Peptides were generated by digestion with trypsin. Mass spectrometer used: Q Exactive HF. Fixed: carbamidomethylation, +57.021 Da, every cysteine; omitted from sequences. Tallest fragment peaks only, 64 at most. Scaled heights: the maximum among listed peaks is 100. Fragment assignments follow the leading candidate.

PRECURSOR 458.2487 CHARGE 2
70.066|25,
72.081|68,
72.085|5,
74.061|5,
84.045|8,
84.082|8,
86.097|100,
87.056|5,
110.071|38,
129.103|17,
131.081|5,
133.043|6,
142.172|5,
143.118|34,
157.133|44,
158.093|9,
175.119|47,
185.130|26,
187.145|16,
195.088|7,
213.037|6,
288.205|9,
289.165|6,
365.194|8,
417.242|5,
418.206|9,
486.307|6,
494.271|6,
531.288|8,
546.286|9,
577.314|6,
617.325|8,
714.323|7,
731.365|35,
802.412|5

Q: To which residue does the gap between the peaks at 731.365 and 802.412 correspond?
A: Taking the difference yields 71.047, in agreement with alanine (A), residue mass 71.037.

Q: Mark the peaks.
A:
175.119	y1
288.205	y2
417.242	y3
546.286	y4
617.325	y5
731.365	y6
802.412	y7
185.130	b2
158.093	y1-NH3
157.133	a2
84.045	immonium E-H2O
86.097	immonium L/I
87.056	immonium N

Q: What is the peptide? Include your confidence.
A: LANAEELR (99%)

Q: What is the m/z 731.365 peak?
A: m/z 731.365 is y6: the last 6 residues (NAEELR), charge 1+.

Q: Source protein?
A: DNA repair protein RecN (NS220_13945, A0A147EUQ0, Microbacterium testaceum), residues 225 to 232; number of other genes with the same peptide: 1.

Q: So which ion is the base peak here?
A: The ion immonium L/I accounts for m/z 86.097: the immonium ion of leucine or isoleucine.